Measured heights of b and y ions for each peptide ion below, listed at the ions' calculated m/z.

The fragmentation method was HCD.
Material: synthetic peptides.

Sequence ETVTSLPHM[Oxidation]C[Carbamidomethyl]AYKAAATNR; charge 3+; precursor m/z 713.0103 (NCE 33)
175.119;517 <y1+>
231.098;1600 <b2+>
289.162;204 <y2+>
330.166;347 <b3+>
366.212;219 <y7++>
390.210;374 <y3+>
431.214;329 <b4+>
447.743;61 <y8++>
461.247;743 <y4+>
532.284;1478 <y5+>
563.277;76 <y10++>
603.321;2971 <y6+>
631.330;67 <b6+>
636.795;1040 <y11++>
705.324;2203 <y12++>
731.416;1168 <y7+>
753.851;10000 <y13++>
810.393;886 <y14++>
853.909;1744 <y15++>
894.479;938 <y8+>
904.433;2532 <y16++>
953.967;679 <y17++>
965.516;509 <y9+>
1125.547;1257 <y10+>
1272.582;591 <y11+>
1409.641;95 <y12+>
1506.694;86 <y13+>

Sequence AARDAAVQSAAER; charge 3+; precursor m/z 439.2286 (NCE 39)
143.081;309 <b2+>
175.119;3245 <y1+>
188.103;100 <y3++>
207.608;42 <b4++>
223.622;119 <y4++>
243.127;117 <b5++>
267.138;63 <y5++>
278.646;120 <b6++>
299.183;443 <b3+>
304.162;834 <y2+>
328.180;59 <b7++>
331.167;72 <y6++>
375.199;2432 <y3+>
392.209;15 <b8++>
414.210;1153 <b4+>
435.725;15 <b9++>
446.236;2217 <y4+>
485.247;2241 <b5+>
533.268;6074 <y5+>
556.284;10000 <b6+>
655.352;2312 <b7+>
661.326;1836 <y6+>
760.395;101 <y7+>
783.411;172 <b8+>
870.443;17 <b9+>

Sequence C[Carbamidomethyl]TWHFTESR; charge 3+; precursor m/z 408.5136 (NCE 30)
175.119;1735 <y1+>
262.086;769 <b2+>
262.151;7549 <y2+>
293.116;548 <b4++>
320.158;132 <y5++>
388.688;7695 <y6++>
391.194;4224 <y3+>
481.728;1636 <y7++>
492.241;7749 <y4+>
532.251;747 <y8++>
585.224;793 <b4+>
639.310;10000 <y5+>
776.369;3511 <y6+>

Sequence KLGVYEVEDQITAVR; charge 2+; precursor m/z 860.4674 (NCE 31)
175.119;1489 <y1+>
242.186;1082 <b2+>
299.208;844 <b3+>
345.224;615 <y3+>
398.276;1652 <b4+>
446.272;853 <y4+>
517.264;370 <b9++>
559.356;518 <y5+>
561.340;626 <b5+>
687.415;3582 <y6+>
690.382;958 <b6+>
789.451;813 <b7+>
802.442;1952 <y7+>
918.493;487 <b8+>
931.484;3887 <y8+>
1030.553;4595 <y9+>
1033.520;844 <b9+>
1159.595;4563 <y10+>
1274.663;386 <b11+>
1322.659;10000 <y11+>
1421.727;1302 <y12+>
1478.749;6133 <y13+>
1591.833;2710 <y14+>

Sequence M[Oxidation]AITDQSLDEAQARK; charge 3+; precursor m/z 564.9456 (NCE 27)
147.113;1329 <y1+>
219.080;2474 <b2+>
332.164;2312 <b3+>
409.212;693 <y7++>
509.270;823 <y9++>
573.299;1054 <y10++>
630.813;2351 <y11++>
681.336;10000 <y12++>
737.878;6060 <y13++>
773.397;2427 <y14++>
817.416;1620 <y7+>

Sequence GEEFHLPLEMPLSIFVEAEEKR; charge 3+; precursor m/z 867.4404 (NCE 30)
175.119;2837 <y1+>
303.214;1997 <y2+>
430.727;1173 <y7++>
504.261;1876 <y8++>
560.803;1254 <y9++>
561.299;2551 <y4+>
600.241;2964 <b5+>
604.320;1044 <y10++>
632.336;3999 <y5+>
640.803;2654 <b11++>
697.345;1407 <b12++>
709.388;3152 <y12++>
713.325;8232 <b6+>
740.861;1804 <b13++>
761.379;6187 <y6+>
774.908;950 <y13++>
839.429;1292 <y14++>
860.447;7202 <y7+>
923.462;1865 <b8+>
944.498;7305 <y16++>
1001.040;1947 <y17++>
1007.516;10000 <y8+>
1052.505;4600 <b9+>
1120.600;2076 <y9+>
1183.545;7070 <b10+>
1207.625;4641 <y20++>
1207.632;4641 <y10+>
1320.716;1866 <y11+>
1417.769;2795 <y12+>

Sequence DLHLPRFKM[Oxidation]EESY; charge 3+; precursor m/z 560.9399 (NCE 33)
182.081;10000 <y1+>
229.118;845 <b2+>
240.134;97 <b4++>
269.113;4529 <y2+>
366.177;7271 <b3+>
366.711;157 <b6++>
398.156;68 <y3+>
440.245;72 <b7++>
479.261;2328 <b4+>
576.314;67 <b5+>
577.811;227 <b9++>
601.779;982 <y9++>
642.332;423 <b10++>
658.321;1356 <y10++>
706.853;673 <b11++>
726.851;1290 <y11++>
750.369;701 <b12++>
879.484;79 <b7+>
1007.578;118 <b8+>
1202.551;158 <y9+>

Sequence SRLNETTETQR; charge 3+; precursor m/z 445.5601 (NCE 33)
175.119;2153 <y1+>
202.616;216 <y3++>
236.137;286 <b4++>
244.140;1467 <b2+>
300.659;538 <b5++>
303.178;1459 <y2+>
317.661;244 <y5++>
351.182;437 <b6++>
357.224;853 <b3+>
404.225;8281 <y3+>
471.267;6289 <b4+>
533.268;8081 <y4+>
600.310;7656 <b5+>
634.315;10000 <y5+>
701.358;1521 <b6+>
735.363;1400 <y6+>
802.405;573 <b7+>
864.406;62 <y7+>
931.448;238 <b8+>

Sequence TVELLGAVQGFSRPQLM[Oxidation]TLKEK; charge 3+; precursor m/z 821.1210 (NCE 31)
147.113;1793 <y1+>
201.123;4504 <b2+>
330.166;5410 <b3+>
404.250;790 <y3+>
443.250;3252 <b4+>
613.356;508 <b6+>
775.922;1176 <y13++>
839.951;2722 <y14++>
889.485;2261 <y15++>
922.490;905 <b17++>
925.004;1731 <y16++>
953.514;10000 <y17++>
1010.056;4033 <y18++>
1066.598;1820 <y19++>
1131.120;2493 <y20++>

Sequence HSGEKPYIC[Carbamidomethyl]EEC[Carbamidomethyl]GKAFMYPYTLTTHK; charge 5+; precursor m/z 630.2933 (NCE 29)
147.113;2659 <y1+>
225.098;357 <b2+>
284.172;2349 <y2+>
300.179;756 <y5++>
350.703;1201 <y6++>
385.219;1620 <y3+>
456.732;197 <b8++>
480.761;3774 <y8++>
486.267;5010 <y4+>
536.748;332 <b9++>
562.293;446 <y9++>
582.924;384 <b15+++>
599.351;4456 <y5+>
601.269;315 <b10++>
631.947;2734 <b16+++>
665.790;578 <b11++>
675.627;2986 <b17+++>
700.399;10000 <y6+>
729.981;3140 <b18+++>
745.806;352 <b12++>
838.364;671 <b14++>
850.369;469 <b21+++>
863.462;2374 <y7+>
873.882;409 <b15++>
947.417;516 <b16++>
960.515;1913 <y8+>
1012.937;883 <b17++>
1094.469;405 <b18++>

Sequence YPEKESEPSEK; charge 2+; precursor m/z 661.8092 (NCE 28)
147.113;881 <y1+>
261.123;1213 <b2+>
276.155;348 <y2+>
363.187;237 <y3+>
390.166;1014 <b3+>
460.240;3450 <y4+>
467.230;364 <y8++>
480.719;54 <b8++>
518.261;811 <b4+>
524.235;50 <b9++>
531.751;989 <y9++>
580.278;10000 <y10++>
588.756;343 <b10++>
589.283;356 <y5+>
647.304;419 <b5+>
676.315;1232 <y6+>
734.336;79 <b6+>
805.357;2122 <y7+>
863.378;2075 <b7+>
933.452;1742 <y8+>
960.431;88 <b8+>
1047.463;291 <b9+>
1062.495;1801 <y9+>
1159.548;598 <y10+>
1176.505;923 <b10+>

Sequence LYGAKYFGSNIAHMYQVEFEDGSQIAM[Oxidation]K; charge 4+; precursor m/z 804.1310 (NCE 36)
147.113;6953 <y1+>
277.155;2103 <b2+>
294.148;5718 <y2+>
334.176;4998 <b3+>
365.185;8447 <y3+>
405.213;1210 <b4+>
478.269;4136 <y4+>
551.272;1310 <b10++>
711.862;6309 <b13++>
750.381;4880 <y7+>
777.382;4353 <b14++>
843.440;1522 <b7+>
858.914;6753 <b15++>
865.408;5430 <y8+>
922.943;10000 <b16++>
972.477;4285 <b17++>
994.451;1849 <y9+>
1036.999;5181 <b18++>
1141.519;2172 <y10+>
1285.658;2104 <b12+>